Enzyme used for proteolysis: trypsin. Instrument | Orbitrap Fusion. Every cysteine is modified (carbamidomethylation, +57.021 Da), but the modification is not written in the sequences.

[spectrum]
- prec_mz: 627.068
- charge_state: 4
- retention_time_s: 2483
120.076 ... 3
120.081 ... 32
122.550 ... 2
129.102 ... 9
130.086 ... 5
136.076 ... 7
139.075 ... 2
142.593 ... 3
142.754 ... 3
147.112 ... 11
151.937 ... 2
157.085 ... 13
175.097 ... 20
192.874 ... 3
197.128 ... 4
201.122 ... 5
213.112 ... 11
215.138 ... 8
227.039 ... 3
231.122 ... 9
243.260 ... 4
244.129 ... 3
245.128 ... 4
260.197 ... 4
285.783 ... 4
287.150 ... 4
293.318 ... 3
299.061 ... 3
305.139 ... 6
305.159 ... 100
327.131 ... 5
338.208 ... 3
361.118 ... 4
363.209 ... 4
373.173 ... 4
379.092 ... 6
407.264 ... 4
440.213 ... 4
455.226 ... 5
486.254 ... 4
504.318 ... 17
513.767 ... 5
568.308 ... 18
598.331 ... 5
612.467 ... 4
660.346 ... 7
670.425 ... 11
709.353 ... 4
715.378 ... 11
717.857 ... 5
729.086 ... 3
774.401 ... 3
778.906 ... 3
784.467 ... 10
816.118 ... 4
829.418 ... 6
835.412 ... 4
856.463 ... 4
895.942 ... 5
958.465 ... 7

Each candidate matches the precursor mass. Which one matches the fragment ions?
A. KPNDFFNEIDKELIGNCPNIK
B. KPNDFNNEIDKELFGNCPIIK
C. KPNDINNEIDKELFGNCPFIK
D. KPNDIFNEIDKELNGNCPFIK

KPNDIFNEIDKELNGNCPFIK (D). A count of matched b and y ions gives 3 for A, 3 for B, 7 for C and 15 for D.

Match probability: 0.99
Ion assignments:
- 120.081: F immonium
- 568.308: b5
- 504.318: y4
- 715.378: b6
- 147.112: y1
- 129.102: y1-H2O
- 958.465: b8
- 660.346: y11++
- 829.418: b7
- 717.857: y12++
- 895.942: y15++
- 130.086: y1-NH3
- 455.226: b4
- 327.131: int PND
- 407.264: y3
- 835.412: y7
- 486.254: int EIDK
- 440.213: int PNDI
- 709.353: y12-NH3++
- 260.197: y2
- 373.173: int DKE
- 774.401: y13++
- 778.906: b13++